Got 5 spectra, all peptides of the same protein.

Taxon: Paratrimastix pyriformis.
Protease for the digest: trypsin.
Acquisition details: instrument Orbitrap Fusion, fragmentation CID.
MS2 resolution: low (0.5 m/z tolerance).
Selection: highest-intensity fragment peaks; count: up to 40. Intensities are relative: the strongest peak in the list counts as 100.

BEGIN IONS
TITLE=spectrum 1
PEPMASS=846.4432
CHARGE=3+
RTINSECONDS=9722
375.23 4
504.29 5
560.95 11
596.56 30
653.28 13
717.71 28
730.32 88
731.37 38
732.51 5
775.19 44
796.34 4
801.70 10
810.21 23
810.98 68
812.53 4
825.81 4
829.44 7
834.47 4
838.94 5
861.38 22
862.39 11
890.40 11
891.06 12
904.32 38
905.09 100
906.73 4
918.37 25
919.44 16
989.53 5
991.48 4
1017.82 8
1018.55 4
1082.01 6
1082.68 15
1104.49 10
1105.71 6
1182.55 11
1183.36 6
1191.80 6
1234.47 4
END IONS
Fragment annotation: y6 (730.32), b12²⁺ (775.19), b15²⁺ (904.32), y6+i (731.37), b9²⁺ (596.56), b11²⁺ (717.71), y8 (918.37), b13²⁺ (810.21), y7 (861.38), y8+i (919.44), b10²⁺ (653.28), b8²⁺ (560.95), y7+i (862.39), b20²⁺ (1182.55), y10 (1104.49), b13-H2O²⁺ (801.70), b17²⁺ (1017.82), b18²⁺ (1082.01), b9 (1191.80), y9 (989.53), b14²⁺ (838.94), y4 (504.29), y3 (375.23), b7 (991.48)
What it could be:
* [+229.1629]-HLLEVAVEALEDAGMPEESLR (99%)

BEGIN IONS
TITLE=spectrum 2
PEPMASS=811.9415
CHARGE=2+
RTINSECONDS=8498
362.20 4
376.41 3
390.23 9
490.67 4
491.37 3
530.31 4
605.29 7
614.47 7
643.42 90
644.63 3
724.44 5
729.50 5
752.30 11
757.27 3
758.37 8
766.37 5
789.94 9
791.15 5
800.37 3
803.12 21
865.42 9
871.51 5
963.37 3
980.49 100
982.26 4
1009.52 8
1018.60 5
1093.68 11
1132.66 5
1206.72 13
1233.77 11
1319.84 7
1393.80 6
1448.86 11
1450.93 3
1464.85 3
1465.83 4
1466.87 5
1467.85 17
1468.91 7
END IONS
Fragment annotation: b6 (980.49), y5 (643.42), p-H2O²⁺ (803.12), b8 (1206.72), y10 (1233.77), b7 (1093.68), b10 (1448.86), b4 (752.30), b1 (390.23), b5 (865.42), y6 (758.37), b9 (1319.84), b3 (605.29), y8 (1018.60), a4 (724.44), y9 (1132.66), y7 (871.51), y4 (530.31), a1 (362.20), b6-NH3 (963.37), b2 (491.37)
What it could be:
* [+229.1629]-C[+57.0215]TNFIDILIER (99%)

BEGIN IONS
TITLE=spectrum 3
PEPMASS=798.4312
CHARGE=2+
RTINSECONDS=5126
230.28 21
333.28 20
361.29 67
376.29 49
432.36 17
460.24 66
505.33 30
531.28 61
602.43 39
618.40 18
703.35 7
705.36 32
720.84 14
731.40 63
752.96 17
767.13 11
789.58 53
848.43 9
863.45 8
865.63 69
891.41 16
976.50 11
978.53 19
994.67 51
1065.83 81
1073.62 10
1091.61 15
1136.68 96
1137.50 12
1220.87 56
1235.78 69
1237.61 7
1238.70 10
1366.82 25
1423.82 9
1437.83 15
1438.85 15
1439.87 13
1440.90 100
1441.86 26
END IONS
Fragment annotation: y8 (1136.68), y7 (1065.83), y5 (865.63), y9 (1235.78), b1 (361.29), b2 (460.24), b5 (731.40), b3 (531.28), b9 (1220.87), p-H2O²⁺ (789.58), y6 (994.67), y1 (376.29), b4 (602.43), y4 (705.36), y2 (505.33), a1 (333.28), b7 (978.53), y3 (618.40), a2 (432.36), b6 (891.41), b8 (1091.61), y8+i (1137.50), y6-H2O (976.50), b8-H2O (1073.62), y5-NH3 (848.43), a6 (863.45), a5 (703.35)
What it could be:
* [+229.1629]-MVAAEC[+57.0215]SLEK[+229.1629] (99%)

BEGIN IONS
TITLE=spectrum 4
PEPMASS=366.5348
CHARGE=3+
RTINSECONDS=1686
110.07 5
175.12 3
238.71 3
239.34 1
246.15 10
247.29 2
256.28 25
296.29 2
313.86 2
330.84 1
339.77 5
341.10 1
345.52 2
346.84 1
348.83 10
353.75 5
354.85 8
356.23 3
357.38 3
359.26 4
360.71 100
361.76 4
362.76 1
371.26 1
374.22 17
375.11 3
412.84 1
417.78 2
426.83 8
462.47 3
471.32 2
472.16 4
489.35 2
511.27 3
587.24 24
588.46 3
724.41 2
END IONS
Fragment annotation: p-H2O³⁺ (360.71), y4²⁺ (256.28), b3 (587.24), y3 (374.22), y2 (246.15), b5²⁺ (426.83), b4-H2O²⁺ (353.75), imm H (110.07), b2 (472.16), b1 (359.26), y3-H2O (356.23), y1 (175.12), y3+i (375.11), b6²⁺ (462.47), y4 (511.27), b5-H2O²⁺ (417.78), b4 (724.41)
What it could be:
* [+229.1629]-ELDHQAR (99%)

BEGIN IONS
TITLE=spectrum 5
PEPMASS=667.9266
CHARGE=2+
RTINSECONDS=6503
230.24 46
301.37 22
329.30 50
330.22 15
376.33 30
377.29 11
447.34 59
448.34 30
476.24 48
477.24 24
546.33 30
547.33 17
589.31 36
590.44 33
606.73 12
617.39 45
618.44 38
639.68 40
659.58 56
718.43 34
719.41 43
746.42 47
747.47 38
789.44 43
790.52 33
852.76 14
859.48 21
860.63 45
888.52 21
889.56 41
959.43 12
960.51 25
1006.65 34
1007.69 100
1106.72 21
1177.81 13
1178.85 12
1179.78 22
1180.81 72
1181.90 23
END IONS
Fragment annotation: y2 (447.34), b1 (329.30), b2 (476.24), y5 (746.42), y4 (617.39), b5 (789.44), b3 (589.31), b4 (718.43), y7 (1006.65), y3 (546.33), y1 (376.33), b6 (888.52), y6 (859.48), b7 (959.43)
What it could be:
* [+229.1629]-VFIEAVAK[+229.1629] (99%)

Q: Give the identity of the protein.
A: 6-deoxyerythronolide-B synthase EryA1 (PAPYR_2110, A0ABQ8UUU9).